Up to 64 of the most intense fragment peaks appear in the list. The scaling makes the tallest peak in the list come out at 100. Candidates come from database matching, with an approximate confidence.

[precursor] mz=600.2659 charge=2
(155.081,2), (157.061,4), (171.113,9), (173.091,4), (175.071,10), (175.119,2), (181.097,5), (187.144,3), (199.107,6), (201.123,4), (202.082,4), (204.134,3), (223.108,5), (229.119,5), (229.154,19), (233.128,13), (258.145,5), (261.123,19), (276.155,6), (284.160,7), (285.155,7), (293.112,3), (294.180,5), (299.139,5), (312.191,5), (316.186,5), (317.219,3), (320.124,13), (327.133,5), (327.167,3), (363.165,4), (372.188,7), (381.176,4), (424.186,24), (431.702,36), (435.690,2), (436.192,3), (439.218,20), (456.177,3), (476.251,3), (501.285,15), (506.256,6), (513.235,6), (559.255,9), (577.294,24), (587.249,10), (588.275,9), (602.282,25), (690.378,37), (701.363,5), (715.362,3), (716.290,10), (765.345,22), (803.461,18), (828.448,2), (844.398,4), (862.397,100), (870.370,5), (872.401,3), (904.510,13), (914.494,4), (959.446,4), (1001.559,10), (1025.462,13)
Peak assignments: {"y2 +EK": 276.155, "y3 +Y": 439.218, "y4 +Y": 602.282, "y5 +Y": 765.345, "y6 +P": 862.397, "y6++": 431.702, "y7 +Y": 1025.462, "y7++": 513.235, "b2 +SS": 175.071, "y2-H2O": 258.145, "b2-H2O": 157.061, "b3-H2O": 320.124, "int(YP-CO)": 233.128, "int(YP)": 261.123, "int(YE)": 293.112, "int(YY-CO)": 299.139, "int(YY)": 327.133, "int(YPY)": 424.186, "int(YYE)": 456.177, "int(YPYY)": 587.249, "int(PYYYE)": 716.290}
Match: SSYPYYYEK
Confidence in the match: 99%
Cleavages seen: 6 of 8
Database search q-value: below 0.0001
From protein: O-methyltransferase (omt, O67476)
Residues: 141-149
Taxon: Aquifex aeolicus

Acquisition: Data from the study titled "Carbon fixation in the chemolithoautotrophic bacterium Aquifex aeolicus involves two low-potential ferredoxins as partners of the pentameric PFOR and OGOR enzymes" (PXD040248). The sample was taken from Aquifex aeolicus. The sample: strain: VF5; material: cells; medium: SME mineral medium with thiosulfate under H2/CO2; time: late exponential phase; extract: total protein extract (5% SDS), S-Trap digestion. Proteolysis was carried out with trypsin. For these measurements the instrument was Q Exactive and fragmentation was done by HCD.